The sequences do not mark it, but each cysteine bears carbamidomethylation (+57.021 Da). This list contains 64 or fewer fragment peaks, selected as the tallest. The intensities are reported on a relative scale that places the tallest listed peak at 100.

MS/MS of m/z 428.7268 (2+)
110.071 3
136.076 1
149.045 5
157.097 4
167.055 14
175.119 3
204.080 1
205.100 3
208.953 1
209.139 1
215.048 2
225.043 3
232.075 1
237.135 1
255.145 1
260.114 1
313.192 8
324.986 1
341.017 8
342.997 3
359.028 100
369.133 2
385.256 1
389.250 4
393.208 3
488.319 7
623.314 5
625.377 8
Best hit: ACHVTIR
Confidence: 99%
Modified residues: only the fixed ones; Molecular formula: C35H61N13O10S; Explained intensity: 21%; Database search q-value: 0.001; Measured neutral mass: 855.439 Da; Termini: one end was not made by the enzyme
What each peak is:
110.071 3 Imm-H
136.076 1 ?
149.045 5 ?
157.097 4 ?
167.055 14 ?
175.119 3 y1
204.080 1 a2
205.100 3 ?
208.953 1 ?
209.139 1 ?
215.048 2 ?
225.043 3 ?
232.075 1 b2
237.135 1 ?
255.145 1 ?
260.114 1 ?
313.192 8 y5²⁺
324.986 1 ?
341.017 8 ?
342.997 3 ?
359.028 100 ?
369.133 2 b3
385.256 1 ?
389.250 4 y3
393.208 3 y6²⁺
488.319 7 y4
623.314 5 ?
625.377 8 y5

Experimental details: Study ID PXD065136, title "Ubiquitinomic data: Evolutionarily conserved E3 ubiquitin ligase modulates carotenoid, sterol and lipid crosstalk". The biological source of the sample is Phaffia rhodozyma. The sample: strain: CBS 6938; material: cells; time: 12 h culture; extract: K-ε-GG ubiquitin remnant peptide enrichment. The digesting enzyme was trypsin. Instrument and fragmentation method: Q Exactive HF-X, HCD.